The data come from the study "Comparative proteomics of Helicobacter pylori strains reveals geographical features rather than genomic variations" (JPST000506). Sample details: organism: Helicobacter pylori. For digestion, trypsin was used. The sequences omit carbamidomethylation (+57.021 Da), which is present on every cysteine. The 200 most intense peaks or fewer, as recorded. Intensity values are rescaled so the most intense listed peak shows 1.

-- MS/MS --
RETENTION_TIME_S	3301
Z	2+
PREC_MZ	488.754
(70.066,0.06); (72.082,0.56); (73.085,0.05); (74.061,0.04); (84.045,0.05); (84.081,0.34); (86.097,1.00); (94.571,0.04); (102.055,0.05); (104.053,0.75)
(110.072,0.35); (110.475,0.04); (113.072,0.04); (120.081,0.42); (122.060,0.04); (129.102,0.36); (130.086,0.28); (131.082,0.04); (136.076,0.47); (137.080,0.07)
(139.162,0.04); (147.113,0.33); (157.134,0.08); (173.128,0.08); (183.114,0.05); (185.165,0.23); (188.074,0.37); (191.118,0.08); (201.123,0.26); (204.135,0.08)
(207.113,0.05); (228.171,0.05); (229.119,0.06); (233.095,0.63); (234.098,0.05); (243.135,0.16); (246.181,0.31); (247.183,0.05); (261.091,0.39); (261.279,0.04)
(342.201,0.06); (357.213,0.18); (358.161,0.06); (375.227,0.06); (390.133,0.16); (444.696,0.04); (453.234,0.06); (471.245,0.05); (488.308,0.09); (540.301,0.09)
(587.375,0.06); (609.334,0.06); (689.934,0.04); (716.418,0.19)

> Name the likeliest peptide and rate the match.
MEEVIEVK
Confidence in the match: 0.99

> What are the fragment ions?
147.113 y1
246.181 y2
375.227 y3
587.375 y5
716.418 y6
261.091 b2
390.133 b3
129.102 y1-H2O
130.086 y1-NH3
228.171 y2-H2O
357.213 y3-H2O
233.095 a2
201.123 int. EV-CO
229.119 int. EV
243.135 int. IE
342.201 int. EVI
358.161 int. EEV
471.245 int. EEVI
72.082 imm(V)
84.045 imm(E-H2O)
84.081 imm(K-NH3)
86.097 imm(L/I)
102.055 imm(E)
104.053 imm(M)
73.085 imm(V) isotope
234.098 a2 isotope
247.183 y2 isotope

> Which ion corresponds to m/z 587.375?
The peak at m/z 587.375 is y5: the last 5 residues (VIEVK), charge 1+.